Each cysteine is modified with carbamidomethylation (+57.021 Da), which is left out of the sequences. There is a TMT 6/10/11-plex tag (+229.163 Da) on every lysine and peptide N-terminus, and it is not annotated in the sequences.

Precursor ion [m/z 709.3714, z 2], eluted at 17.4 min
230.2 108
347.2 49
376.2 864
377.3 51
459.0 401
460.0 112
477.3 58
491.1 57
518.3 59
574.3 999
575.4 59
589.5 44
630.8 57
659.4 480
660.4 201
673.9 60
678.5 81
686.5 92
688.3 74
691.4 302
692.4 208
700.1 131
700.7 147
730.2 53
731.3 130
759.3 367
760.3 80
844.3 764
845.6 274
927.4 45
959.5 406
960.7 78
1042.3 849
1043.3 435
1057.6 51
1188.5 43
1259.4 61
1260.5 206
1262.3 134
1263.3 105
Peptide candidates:
1. GGDDGGAPADK, probability 0.99
Formula: C53[13C]8H98N14[15N]2O22 | Share of listed intensity explained: 76% | Backbone bonds with an ion: 6 of 10 | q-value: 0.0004 | From protein: WD repeat-containing protein 81 (Wdr81, Q5ND34) | Location: 1120-1130 | Taxon: Mus musculus | Neutral mass: 1416.728 Da
Marked peaks: 376.2 (y1), 377.3 (y1 isotope), 459.0 (b3), 460.0 (b3 isotope), 491.1 (y2), 574.3 (b4), 575.4 (b4 isotope), 659.4 (y4), 660.4 (y4 isotope), 688.3 (b6), 700.1 (precursor-H2O++), 730.2 (y5), 731.3 (a7), 759.3 (b7), 760.3 (b7 isotope), 844.3 (y7), 927.4 (b9), 959.5 (y8), 960.7 (y8 isotope), 1042.3 (b10), 1043.3 (b10 isotope), 1057.6 (y9-NH3)

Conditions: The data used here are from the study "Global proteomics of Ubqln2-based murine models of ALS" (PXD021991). The study covers Homo sapiens and Mus musculus. Sample conditions: material: hippocampus; tmt channels: Ubqln2 knockout and wild type littermates mixed; method: TMT10-plex SPS-MS3, Orbitrap Fusion; fraction: 5. Proteins were subjected to digestion with trypsin. How were the ions fragmented? By CID. MS2 resolution: low (0.5 m/z tolerance).